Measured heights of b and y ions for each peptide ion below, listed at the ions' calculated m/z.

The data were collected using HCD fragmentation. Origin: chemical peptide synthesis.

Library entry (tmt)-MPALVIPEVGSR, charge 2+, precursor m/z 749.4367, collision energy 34
ion at 175.119, 6 y1
ion at 319.172, 2 y3
ion at 361.211, 96 b1
ion at 418.241, 22 y4
ion at 458.263, 2 b2
ion at 529.301, 7 b3
ion at 569.335, 2 y11++
ion at 642.385, 12 b4
ion at 644.336, 18 y6
ion at 741.453, 22 b5
ion at 757.420, 11 y7
ion at 854.537, 20 b6
ion at 856.489, 10 y8
ion at 969.573, 6 y9
ion at 1040.610, 5 y10
ion at 1080.632, 6 b8
ion at 1137.663, 100 y11
ion at 1179.701, 1 b9
ion at 1323.754, 2 b11

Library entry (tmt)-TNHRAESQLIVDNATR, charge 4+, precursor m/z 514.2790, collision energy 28
ion at 175.119, 7 y1
ion at 276.167, 3 y2
ion at 342.516, 2 b7+++
ion at 347.204, 4 y3
ion at 369.714, 2 b4++
ion at 385.202, 4 b8+++
ion at 461.247, 26 y4
ion at 469.754, 6 b6++
ion at 513.270, 10 b7++
ion at 515.288, 7 y9++
ion at 576.274, 31 y5
ion at 577.299, 100 b8++
ion at 633.841, 61 b9++
ion at 675.342, 50 y6
ion at 690.383, 14 b10++
ion at 788.426, 9 y7
ion at 797.431, 2 b12++
ion at 901.510, 1 y8
ion at 1153.591, 2 b8

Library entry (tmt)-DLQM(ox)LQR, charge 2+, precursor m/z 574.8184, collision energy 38
ion at 175.119, 100 y1
ion at 303.178, 7 y2
ion at 345.197, 66 b1
ion at 416.262, 13 y3
ion at 458.281, 33 b2
ion at 586.340, 77 b3
ion at 733.375, 15 b4
ion at 804.440, 5 y6
ion at 846.459, 7 b5

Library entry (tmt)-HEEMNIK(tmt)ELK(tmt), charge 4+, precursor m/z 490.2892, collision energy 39
ion at 184.118, 10 b1++
ion at 248.639, 25 b2++
ion at 313.161, 70 b3++
ion at 367.229, 59 b1
ion at 376.276, 58 y1
ion at 378.681, 15 b4++
ion at 435.702, 19 b5++
ion at 447.585, 3 b7+++
ion at 488.334, 100 y4++
ion at 489.360, 36 y2
ion at 492.245, 1 b6++
ion at 496.272, 36 b2
ion at 544.876, 35 y5++
ion at 601.897, 47 y6++
ion at 618.402, 28 y3
ion at 625.314, 54 b3
ion at 667.418, 16 y7++
ion at 670.873, 3 b7++
ion at 731.939, 4 y8++
ion at 735.395, 3 b8++
ion at 756.355, 12 b4
ion at 870.398, 16 b5

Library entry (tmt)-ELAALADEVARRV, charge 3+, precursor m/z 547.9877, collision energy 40
ion at 251.166, 16 y4++
ion at 274.187, 9 y2
ion at 300.701, 16 y5++
ion at 359.213, 23 b1
ion at 365.222, 56 y6++
ion at 458.254, 4 y8++
ion at 472.297, 24 b2
ion at 543.334, 57 b3
ion at 585.833, 4 y11++
ion at 600.394, 4 y5
ion at 614.371, 100 b4
ion at 642.375, 8 y12++
ion at 684.888, 5 b11++
ion at 727.455, 30 b5
ion at 798.492, 8 b6
ion at 913.519, 21 b7
ion at 915.501, 5 y8

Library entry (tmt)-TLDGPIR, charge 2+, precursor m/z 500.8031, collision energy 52
ion at 175.119, 100 y1
ion at 288.203, 4 y2
ion at 331.218, 42 b1
ion at 385.256, 6 y3
ion at 442.277, 83 y4
ion at 444.302, 25 b2
ion at 557.304, 3 y5
ion at 559.329, 69 b3
ion at 616.350, 45 b4
ion at 713.403, 1 b5

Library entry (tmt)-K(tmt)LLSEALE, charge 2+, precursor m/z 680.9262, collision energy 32
ion at 148.060, 4 y1
ion at 261.145, 7 y2
ion at 450.818, 8 b4++
ion at 515.339, 49 b5++
ion at 550.858, 100 b6++
ion at 587.428, 3 b1
ion at 607.400, 69 b7++
ion at 700.512, 2 b2
ion at 813.596, 2 b3
ion at 900.628, 1 b4
ion at 1029.671, 3 b5
ion at 1100.708, 4 b6

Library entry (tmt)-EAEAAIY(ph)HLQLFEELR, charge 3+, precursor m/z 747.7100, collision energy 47
ion at 175.119, 37 y1
ion at 288.203, 35 y2
ion at 359.213, 24 b1
ion at 417.246, 11 y3
ion at 430.250, 18 b2
ion at 546.288, 4 y4
ion at 559.292, 60 b3
ion at 597.773, 4 b8++
ion at 630.330, 86 b4
ion at 654.315, 1 b9++
ion at 693.357, 8 y5
ion at 701.367, 100 b5
ion at 718.345, 2 b10++
ion at 806.441, 9 y6
ion at 814.451, 30 b6
ion at 934.499, 10 y7
ion at 1047.583, 9 y8
ion at 1057.480, 10 b7
ion at 1184.642, 3 y9

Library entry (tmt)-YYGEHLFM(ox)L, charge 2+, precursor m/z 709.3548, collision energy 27
ion at 279.137, 29 y2
ion at 393.234, 3 b1
ion at 426.206, 38 y3
ion at 440.214, 71 b5++
ion at 496.756, 78 b6++
ion at 539.290, 6 y4
ion at 556.297, 15 b2
ion at 570.290, 77 b7++
ion at 613.318, 1 b3
ion at 643.807, 100 b8++
ion at 676.349, 5 y5
ion at 742.361, 15 b4
ion at 879.420, 22 b5
ion at 992.504, 22 b6
ion at 1139.572, 9 b7

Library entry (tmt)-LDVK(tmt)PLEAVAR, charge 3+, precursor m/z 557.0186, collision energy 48
ion at 175.119, 94 y1
ion at 246.156, 14 y2
ion at 343.254, 22 b1
ion at 345.224, 7 y3
ion at 416.262, 46 y4
ion at 457.807, 69 b4++
ion at 458.281, 100 b2
ion at 506.334, 6 b5++
ion at 545.304, 8 y5
ion at 556.853, 4 y8++
ion at 557.350, 25 b3
ion at 562.876, 19 b6++
ion at 606.387, 12 y9++
ion at 627.397, 35 b7++
ion at 658.388, 5 y6
ion at 662.916, 6 b8++
ion at 663.901, 3 y10++
ion at 712.450, 1 b9++
ion at 755.441, 32 y7
ion at 914.608, 1 b4

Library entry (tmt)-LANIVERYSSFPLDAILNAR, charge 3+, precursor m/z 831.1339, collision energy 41
ion at 175.119, 60 y1
ion at 246.156, 28 y2
ion at 343.254, 44 b1
ion at 360.199, 8 y3
ion at 414.291, 23 b2
ion at 473.283, 15 y4
ion at 513.319, 12 b7++
ion at 528.334, 48 b3
ion at 586.367, 17 y5
ion at 641.418, 54 b4
ion at 657.404, 100 y6
ion at 681.883, 17 b10++
ion at 740.487, 28 b5
ion at 755.417, 44 b11++
ion at 772.431, 15 y7
ion at 811.936, 6 y14++
ion at 860.485, 8 b13++
ion at 869.529, 16 b6
ion at 885.515, 10 y8
ion at 917.999, 67 b14++
ion at 953.517, 19 b15++
ion at 982.568, 34 y9
ion at 1075.074, 7 y19++
ion at 1129.636, 4 y10
ion at 1216.668, 7 y11
ion at 1303.700, 6 y12
ion at 1466.764, 4 y13

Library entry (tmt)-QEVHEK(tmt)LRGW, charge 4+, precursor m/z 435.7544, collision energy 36
ion at 205.097, 2 y1
ion at 262.119, 3 y2
ion at 358.229, 45 b1
ion at 362.203, 5 b4++
ion at 385.559, 18 y7+++
ion at 403.905, 2 b6+++
ion at 418.220, 2 y3
ion at 418.582, 2 y8+++
ion at 426.724, 3 b5++
ion at 441.599, 2 b7+++
ion at 444.784, 23 y5++
ion at 487.271, 100 b2
ion at 509.306, 64 y6++
ion at 531.304, 5 y4
ion at 577.835, 49 y7++
ion at 586.340, 32 b3
ion at 605.353, 2 b6++
ion at 627.369, 4 y8++
ion at 691.891, 4 y9++
ion at 723.399, 1 b4
ion at 888.562, 2 y5
ion at 1017.604, 1 y6

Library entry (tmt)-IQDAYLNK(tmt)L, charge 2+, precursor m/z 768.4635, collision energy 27
ion at 343.254, 54 b1
ion at 471.313, 18 b2
ion at 489.360, 11 y2
ion at 586.340, 100 b3
ion at 597.340, 2 y8++
ion at 603.403, 20 y3
ion at 657.377, 16 b4
ion at 702.916, 55 b8++
ion at 716.487, 14 y4
ion at 820.440, 14 b5
ion at 879.550, 12 y5
ion at 933.524, 11 b6
ion at 950.587, 57 y6
ion at 1047.567, 7 b7
ion at 1065.614, 11 y7
ion at 1193.673, 24 y8

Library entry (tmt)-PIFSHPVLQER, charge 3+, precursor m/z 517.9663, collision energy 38
ion at 175.119, 23 y1
ion at 304.162, 4 y2
ion at 371.216, 19 y6++
ion at 406.237, 10 b5++
ion at 432.220, 11 y3
ion at 439.746, 2 y7++
ion at 440.307, 35 b2
ion at 454.763, 2 b6++
ion at 504.297, 5 b7++
ion at 545.304, 63 y4
ion at 560.839, 2 b8++
ion at 587.375, 52 b3
ion at 644.373, 40 y5
ion at 674.407, 78 b4
ion at 741.425, 100 y6
ion at 811.466, 12 b5
ion at 878.484, 3 y7
ion at 965.516, 2 y8
ion at 1112.585, 1 y9